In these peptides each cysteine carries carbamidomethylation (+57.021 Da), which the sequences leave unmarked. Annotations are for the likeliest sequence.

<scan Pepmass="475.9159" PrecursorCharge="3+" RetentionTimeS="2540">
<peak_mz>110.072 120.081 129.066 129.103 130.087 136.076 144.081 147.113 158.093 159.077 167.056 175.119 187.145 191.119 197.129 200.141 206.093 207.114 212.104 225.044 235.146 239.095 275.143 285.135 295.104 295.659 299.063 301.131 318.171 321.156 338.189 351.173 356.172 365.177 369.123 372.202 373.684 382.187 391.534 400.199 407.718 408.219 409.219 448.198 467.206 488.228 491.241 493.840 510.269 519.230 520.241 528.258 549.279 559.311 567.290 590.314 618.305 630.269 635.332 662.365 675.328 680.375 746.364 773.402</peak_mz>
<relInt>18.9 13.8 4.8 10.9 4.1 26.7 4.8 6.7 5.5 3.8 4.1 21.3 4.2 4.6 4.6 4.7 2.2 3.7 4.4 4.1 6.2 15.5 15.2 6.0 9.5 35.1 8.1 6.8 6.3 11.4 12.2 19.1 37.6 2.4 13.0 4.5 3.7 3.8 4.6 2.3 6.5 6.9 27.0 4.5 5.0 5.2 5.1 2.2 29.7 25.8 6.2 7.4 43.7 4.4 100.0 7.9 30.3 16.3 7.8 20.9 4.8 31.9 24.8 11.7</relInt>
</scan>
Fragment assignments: y1 175.119 | y3 409.219 | y4 510.269 | y5 567.290 | y6 680.375 | b3 356.172 | b5 618.305 | b6 746.364 | b6++ 373.684 | y1-NH3 158.093 | y2-NH3 321.156 | y5-H2O 549.279 | y5-H2O++ 275.143 | y6-H2O 662.365 | a2 191.119 | a5 590.314 | GT internal 159.077 | FH internal 285.135 | HY internal 301.131 | HYV internal 400.199 | FHY internal 448.198 | HYVQ internal 528.258 | immonium H 110.072 | immonium F 120.081 | immonium Y 136.076
Rank 1: AFHYVQLGTAYR (0.99)
Elemental formula: C67H96N18O17
Calculated mass: 1424.7201 Da
Species: Homo sapiens
Precursor neutral mass: 1424.726 Da

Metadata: Organism of origin: Homo sapiens. Fragment ions were generated by HCD.